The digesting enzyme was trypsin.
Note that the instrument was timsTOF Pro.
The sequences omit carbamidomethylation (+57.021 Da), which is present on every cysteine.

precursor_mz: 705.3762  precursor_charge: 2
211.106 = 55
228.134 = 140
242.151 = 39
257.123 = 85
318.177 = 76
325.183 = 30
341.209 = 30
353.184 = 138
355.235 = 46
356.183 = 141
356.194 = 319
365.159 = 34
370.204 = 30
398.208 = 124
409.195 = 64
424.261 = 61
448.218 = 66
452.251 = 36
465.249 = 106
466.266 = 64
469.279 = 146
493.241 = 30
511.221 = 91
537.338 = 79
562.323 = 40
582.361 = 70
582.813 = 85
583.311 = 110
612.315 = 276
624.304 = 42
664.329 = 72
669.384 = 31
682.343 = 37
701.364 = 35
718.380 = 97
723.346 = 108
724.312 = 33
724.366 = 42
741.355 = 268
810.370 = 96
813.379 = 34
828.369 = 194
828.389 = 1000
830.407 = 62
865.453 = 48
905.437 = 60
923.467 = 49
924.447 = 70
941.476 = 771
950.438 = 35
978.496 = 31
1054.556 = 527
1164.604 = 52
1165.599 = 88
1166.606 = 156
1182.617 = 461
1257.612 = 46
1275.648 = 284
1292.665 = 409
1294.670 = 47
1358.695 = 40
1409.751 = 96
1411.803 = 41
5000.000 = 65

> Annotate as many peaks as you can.
318.177 is y3, 465.249 is y4, 612.315 is y5, 741.355 is y6, 828.389 is y7, 941.476 is y8, 1054.556 is y9, 1182.617 is y10, 228.134 is b2, 356.194 is b3, 469.279 is b4, 582.361 is b5, 448.218 is y4-NH3, 723.346 is y6-H2O, 810.370 is y7-H2O, 923.467 is y8-H2O, 924.447 is y8-NH3, 1164.604 is y10-H2O, 1165.599 is y10-NH3, 582.813 is y10-H2O(2+), 1292.665 is y11-H2O, 211.106 is b2-NH3, 452.251 is b4-NH3, 1409.751 is p, 242.151 is internal QL, 257.123 is internal QQ, 355.235 is internal QLL, 511.221 is internal SEFF, 583.311 is y10-H2O(2+) iso1

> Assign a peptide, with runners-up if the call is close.
  VQQLLSEFFNGK (confidence 99%)

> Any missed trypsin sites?
None were missed.

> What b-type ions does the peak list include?
b2, b3, b4 and b5.